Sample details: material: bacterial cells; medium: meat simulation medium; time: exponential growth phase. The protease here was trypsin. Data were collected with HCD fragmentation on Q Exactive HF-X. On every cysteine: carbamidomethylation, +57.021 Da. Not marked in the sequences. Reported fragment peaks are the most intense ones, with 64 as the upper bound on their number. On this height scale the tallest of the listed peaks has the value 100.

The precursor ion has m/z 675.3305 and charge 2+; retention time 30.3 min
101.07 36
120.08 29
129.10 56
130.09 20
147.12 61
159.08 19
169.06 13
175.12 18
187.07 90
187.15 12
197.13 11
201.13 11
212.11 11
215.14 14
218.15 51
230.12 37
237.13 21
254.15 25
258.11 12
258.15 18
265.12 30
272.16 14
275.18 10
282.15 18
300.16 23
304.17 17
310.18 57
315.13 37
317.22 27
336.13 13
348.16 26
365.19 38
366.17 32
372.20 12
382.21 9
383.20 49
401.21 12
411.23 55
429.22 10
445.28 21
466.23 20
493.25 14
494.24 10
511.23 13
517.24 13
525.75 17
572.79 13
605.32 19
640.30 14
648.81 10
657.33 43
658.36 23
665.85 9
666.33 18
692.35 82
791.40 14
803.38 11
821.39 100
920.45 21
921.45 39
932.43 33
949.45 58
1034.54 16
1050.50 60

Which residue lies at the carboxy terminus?
Lysine, written K.

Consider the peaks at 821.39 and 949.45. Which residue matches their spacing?
Difference 128.06, in line with glutamine (Q) (residue mass 128.06).

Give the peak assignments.
101.07	immonium Q
129.10	y1-H2O
130.09	y1-NH3
147.12	y1
159.08	a2
169.06	b2-H2O
187.07	b2
187.15	int(LT-CO)
197.13	int(LT-H2O)
201.13	y2-NH3
212.11	int(TQ-H2O)
215.14	int(LT)
218.15	y2
230.12	int(TQ)
258.11	int(QE)
272.16	a3
282.15	b3-H2O
300.16	b3
317.22	y3
383.20	b4-H2O
401.21	b4
445.28	y5
466.23	y9-H2O^2
517.24	y10-NH3^2
525.75	y10^2
605.32	y6
640.30	b6-H2O
692.35	y7
803.38	y8-H2O
821.39	y8
932.43	y9-NH3
949.45	y9
1050.50	y10

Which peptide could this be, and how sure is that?
EGLTQESCGAVAK
Assignment confidence: 99%

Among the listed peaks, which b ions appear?
b2, b3 and b4.